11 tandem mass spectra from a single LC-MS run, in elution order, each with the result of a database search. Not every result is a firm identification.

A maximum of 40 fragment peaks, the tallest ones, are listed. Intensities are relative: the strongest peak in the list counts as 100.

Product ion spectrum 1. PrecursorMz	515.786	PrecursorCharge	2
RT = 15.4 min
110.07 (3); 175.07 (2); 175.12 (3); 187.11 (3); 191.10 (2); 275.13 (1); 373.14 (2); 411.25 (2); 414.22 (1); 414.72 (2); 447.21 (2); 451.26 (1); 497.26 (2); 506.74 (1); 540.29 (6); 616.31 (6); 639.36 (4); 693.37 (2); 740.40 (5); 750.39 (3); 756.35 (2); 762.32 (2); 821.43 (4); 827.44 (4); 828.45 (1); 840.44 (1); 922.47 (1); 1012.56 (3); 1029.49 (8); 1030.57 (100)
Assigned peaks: 175.12 -> y1 +R, 451.26 -> y8++, 1030.57 -> p
Leading candidate: EATREAVVR (toss-up)

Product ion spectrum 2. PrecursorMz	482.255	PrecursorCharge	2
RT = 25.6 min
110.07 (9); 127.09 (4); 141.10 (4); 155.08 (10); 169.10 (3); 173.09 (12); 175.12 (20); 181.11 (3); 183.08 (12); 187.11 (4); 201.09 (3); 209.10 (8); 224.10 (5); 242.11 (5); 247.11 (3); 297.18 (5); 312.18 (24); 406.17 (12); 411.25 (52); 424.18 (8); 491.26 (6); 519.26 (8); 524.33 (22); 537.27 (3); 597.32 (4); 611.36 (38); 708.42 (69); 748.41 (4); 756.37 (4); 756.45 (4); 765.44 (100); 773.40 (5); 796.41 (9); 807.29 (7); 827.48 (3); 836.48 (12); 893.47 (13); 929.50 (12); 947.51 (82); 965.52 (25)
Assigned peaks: -
Leading candidate: no confident match

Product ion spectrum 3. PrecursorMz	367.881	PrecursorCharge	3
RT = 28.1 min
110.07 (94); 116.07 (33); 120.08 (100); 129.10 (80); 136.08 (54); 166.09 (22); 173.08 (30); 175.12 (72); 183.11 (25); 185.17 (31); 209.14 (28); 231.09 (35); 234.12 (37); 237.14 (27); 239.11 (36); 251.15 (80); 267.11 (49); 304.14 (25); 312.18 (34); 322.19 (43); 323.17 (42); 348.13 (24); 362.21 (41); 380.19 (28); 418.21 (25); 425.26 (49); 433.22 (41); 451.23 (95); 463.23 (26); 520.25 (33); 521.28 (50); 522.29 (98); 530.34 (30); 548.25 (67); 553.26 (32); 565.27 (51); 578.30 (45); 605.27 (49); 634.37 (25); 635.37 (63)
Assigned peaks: 175.12 -> y1 +R, 312.18 -> y2 +H, 425.26 -> y3 +L, 237.14 -> b2 +HV, 521.28 -> b5 +VGQ, 578.30 -> b6 +G, 209.14 -> a2, 110.07 -> immonium H
Leading candidate: HVVGQGVLHR (near certain)

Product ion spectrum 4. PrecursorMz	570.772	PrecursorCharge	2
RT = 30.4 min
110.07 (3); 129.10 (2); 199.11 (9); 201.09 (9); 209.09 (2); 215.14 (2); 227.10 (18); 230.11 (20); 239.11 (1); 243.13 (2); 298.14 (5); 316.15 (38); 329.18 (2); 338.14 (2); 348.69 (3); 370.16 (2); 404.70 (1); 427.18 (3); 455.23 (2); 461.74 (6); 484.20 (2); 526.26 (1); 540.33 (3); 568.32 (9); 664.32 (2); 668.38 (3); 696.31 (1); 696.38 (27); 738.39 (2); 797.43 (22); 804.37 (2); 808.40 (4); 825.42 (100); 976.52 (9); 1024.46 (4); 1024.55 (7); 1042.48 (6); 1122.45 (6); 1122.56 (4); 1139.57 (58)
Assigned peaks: -
Leading candidate: not identified

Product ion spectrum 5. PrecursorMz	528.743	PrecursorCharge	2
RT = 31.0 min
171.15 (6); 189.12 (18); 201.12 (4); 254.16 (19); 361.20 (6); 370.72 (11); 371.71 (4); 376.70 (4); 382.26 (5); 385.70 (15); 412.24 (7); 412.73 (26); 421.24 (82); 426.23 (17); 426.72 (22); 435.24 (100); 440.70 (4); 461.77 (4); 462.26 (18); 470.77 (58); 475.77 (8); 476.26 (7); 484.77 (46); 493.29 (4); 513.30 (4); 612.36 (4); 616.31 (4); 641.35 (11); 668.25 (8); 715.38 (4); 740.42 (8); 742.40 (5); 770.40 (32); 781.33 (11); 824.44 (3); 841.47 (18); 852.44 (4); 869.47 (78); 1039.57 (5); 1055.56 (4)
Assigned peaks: -
Leading candidate: not identified
Part of the spectrum fits: RPKMQEVVA/2 at m/z 529.30, with 189.12 -> y2, 254.16 -> b2, 382.26 -> b3, 513.30 -> b4, 641.35 -> b5, 770.40 -> b6, 869.47 -> b7

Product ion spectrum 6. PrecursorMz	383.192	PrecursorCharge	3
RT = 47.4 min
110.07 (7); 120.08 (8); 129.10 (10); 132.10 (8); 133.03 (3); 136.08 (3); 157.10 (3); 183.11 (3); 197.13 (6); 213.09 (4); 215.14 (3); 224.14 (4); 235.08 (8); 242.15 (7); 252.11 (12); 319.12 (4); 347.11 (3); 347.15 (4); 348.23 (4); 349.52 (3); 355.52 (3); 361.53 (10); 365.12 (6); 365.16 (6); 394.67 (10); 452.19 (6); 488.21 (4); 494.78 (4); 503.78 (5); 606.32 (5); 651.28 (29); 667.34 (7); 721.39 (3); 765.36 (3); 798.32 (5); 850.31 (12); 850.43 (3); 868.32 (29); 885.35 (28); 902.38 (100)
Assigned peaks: -
Leading candidate: unidentified

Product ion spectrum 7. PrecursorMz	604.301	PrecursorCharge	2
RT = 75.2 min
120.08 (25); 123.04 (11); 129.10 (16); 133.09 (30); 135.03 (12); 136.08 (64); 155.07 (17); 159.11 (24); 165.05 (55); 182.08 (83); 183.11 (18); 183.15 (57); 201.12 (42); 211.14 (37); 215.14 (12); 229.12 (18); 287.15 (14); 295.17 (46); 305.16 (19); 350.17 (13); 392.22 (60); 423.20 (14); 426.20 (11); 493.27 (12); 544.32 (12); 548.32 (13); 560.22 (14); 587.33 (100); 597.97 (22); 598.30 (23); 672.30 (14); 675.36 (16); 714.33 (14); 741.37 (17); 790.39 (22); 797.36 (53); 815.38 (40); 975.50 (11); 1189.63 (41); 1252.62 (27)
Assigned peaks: -
Leading candidate: no peptide assigned

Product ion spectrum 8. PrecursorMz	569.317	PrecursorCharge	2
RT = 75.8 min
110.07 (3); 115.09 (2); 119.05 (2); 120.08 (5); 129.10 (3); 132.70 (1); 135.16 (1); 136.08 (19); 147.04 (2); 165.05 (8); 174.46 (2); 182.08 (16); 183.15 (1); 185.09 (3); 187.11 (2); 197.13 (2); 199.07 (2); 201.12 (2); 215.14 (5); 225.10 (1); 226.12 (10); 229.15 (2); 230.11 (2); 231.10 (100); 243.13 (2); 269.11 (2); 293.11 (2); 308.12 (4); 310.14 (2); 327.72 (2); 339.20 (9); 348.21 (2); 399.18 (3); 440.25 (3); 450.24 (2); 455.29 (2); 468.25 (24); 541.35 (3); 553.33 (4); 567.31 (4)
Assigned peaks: -
Leading candidate: unassigned

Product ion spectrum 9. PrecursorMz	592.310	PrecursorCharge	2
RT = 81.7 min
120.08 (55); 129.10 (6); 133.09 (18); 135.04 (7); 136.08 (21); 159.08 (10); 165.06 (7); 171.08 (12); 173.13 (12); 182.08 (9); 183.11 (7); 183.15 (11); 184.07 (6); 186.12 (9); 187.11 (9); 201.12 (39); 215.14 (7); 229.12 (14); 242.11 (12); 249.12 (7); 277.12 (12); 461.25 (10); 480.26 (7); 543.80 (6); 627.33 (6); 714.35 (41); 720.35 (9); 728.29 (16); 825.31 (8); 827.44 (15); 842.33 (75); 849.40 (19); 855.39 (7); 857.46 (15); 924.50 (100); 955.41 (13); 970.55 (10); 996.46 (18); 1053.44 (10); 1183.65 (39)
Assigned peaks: 480.26 -> y4, 627.33 -> y5 +F, 714.35 -> y6 +S, 827.44 -> y7 +I, 924.50 -> y8 +P, 171.08 -> b2-H2O, 242.11 -> b3-H2O, 120.08 -> immonium F
Leading candidate: STAPISFGFTR (near certain)
Probably co-isolated: DAFEQMWQK/2 at m/z 591.77, with 461.25 -> y3, 720.35 -> y5, 849.40 -> y6, 996.46 -> y7

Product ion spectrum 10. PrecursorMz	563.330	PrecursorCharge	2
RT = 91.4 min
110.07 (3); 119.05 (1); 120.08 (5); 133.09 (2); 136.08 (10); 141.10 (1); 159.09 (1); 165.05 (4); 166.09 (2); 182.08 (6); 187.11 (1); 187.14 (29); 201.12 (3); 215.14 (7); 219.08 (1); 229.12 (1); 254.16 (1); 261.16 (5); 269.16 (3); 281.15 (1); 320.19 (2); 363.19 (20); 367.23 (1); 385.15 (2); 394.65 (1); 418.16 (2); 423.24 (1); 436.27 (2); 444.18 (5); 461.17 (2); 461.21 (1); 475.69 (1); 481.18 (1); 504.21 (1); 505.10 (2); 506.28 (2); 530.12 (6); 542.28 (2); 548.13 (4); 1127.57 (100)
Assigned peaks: -
Leading candidate: no peptide assigned

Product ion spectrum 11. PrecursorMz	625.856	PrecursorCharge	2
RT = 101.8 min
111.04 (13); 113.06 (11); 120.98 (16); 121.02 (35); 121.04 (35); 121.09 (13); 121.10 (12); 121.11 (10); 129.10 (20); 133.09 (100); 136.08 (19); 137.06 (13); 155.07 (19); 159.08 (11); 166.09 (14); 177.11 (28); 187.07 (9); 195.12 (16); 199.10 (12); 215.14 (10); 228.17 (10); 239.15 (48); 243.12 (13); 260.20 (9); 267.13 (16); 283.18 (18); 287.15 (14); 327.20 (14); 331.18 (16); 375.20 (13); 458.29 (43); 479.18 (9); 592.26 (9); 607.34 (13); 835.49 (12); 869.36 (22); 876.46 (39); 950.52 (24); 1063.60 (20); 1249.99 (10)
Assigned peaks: -
Leading candidate: unassigned

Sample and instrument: This one is from Homo sapiens. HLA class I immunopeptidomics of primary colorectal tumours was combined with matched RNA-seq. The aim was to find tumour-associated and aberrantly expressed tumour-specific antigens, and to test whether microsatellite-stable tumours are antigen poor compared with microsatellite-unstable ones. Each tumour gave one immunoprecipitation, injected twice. Experimental condition: material: primary tumor tissue (colon); clinical group: colorectal adenocarcinoma; extract: HLA class I peptides (W6/32 immunoprecipitation). The peptides went into the measurement without being digested by a protease. Instrument for these spectra: Orbitrap Ascend.